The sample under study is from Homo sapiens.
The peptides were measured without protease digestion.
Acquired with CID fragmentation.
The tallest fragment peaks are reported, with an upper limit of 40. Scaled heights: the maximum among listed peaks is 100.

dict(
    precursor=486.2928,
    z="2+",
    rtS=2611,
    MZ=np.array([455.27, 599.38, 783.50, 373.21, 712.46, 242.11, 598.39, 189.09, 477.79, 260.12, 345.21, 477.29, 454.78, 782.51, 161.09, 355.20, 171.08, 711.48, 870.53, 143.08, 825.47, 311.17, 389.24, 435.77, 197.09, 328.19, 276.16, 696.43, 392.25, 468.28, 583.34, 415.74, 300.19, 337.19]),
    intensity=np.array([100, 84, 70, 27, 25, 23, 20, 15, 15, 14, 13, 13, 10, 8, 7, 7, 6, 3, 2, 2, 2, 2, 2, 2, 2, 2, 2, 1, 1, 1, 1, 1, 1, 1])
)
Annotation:
* 161.09 = a2
* 171.08 = b2-H2O
* 189.09 = b2
* 242.11 = b3-H2O
* 260.12 = b3
* 276.16 = y2
* 300.19 = y5++
* 345.21 = a4
* 355.20 = b4-H2O
* 373.21 = b4
* 389.24 = y3
* 392.25 = y7++
* 435.77 = y8++
* 477.29 = prec-H2O++
* 477.79 = prec-H2O++ 13C
* 583.34 = b6
* 599.38 = y5
* 696.43 = b7
* 712.46 = y6
* 783.50 = y7
* 825.47 = b8
* 870.53 = y8
Leading candidate: TSAIPLLEK
Confidence: 70%
Precursor neutral mass: 970.571 Da